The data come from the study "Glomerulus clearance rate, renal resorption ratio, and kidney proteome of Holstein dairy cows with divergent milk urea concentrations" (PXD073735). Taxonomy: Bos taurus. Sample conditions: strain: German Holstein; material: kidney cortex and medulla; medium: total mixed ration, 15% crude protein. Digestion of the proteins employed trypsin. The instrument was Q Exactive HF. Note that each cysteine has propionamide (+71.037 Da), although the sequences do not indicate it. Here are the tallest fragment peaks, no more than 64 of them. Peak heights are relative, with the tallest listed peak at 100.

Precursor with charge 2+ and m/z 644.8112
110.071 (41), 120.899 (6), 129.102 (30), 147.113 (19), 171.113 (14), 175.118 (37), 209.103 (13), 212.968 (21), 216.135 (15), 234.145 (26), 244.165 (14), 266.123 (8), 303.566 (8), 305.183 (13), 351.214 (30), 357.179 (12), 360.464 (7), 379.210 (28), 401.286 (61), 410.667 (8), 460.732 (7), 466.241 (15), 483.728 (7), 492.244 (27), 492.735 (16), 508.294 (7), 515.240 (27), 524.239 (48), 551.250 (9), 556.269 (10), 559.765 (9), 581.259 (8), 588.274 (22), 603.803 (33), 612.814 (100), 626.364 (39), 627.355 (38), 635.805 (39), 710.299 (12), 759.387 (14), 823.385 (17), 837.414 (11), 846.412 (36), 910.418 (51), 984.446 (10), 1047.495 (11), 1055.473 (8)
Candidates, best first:
1. LGAHSLEEM(+15.99)ASK	almost certain, 99%
Elemental formula: C53H89N15O20S
Calculated mass: 1287.6129 Da
Cleavages seen: 11 of 11
Protein match: 6-phosphogluconate dehydrogenase, decarboxylating (PGD, A0A3S5ZPM3)
Protein's organism: Bos taurus
Neutral mass: 1287.608 Da
Specificity: one end was not made by the enzyme
Stretches of unproven order: none
Fragment assignments: 110.071 (imm H) | 129.102 (y(1)-H2O) | 147.113 (y(1)) | 171.113 (b(2)) | 209.103 (int(AH)) | 216.135 (y(2)-H2O) | 234.145 (y(2)) | 266.123 (int(GAH)) | 305.183 (y(3)) | 351.214 (a(4)) | 379.210 (b(4)) | 466.241 (b(5)) | 483.728 (b(9)-H2O^2) | 492.244 (y(9)-CH4SO^2) | 492.735 (b(9)^2) | 515.240 (y(9)-H2O^2) | 524.239 (y(9)^2) | 551.250 (y(10)-NH3^2) | 556.269 (y(11)-CH4SO^2) | 559.765 (y(10)^2) | 581.259 (y(5)) | 588.274 (y(11)^2) | 612.814 (prec-CH4SO^2) | 635.805 (prec-H2O^2) | 710.299 (y(6)) | 759.387 (y(7)-CH4SO) | 823.385 (y(7)) | 837.414 (b(8)) | 910.418 (y(8)) | 984.446 (b(9)) | 1047.495 (y(9)) | 1055.473 (b(10))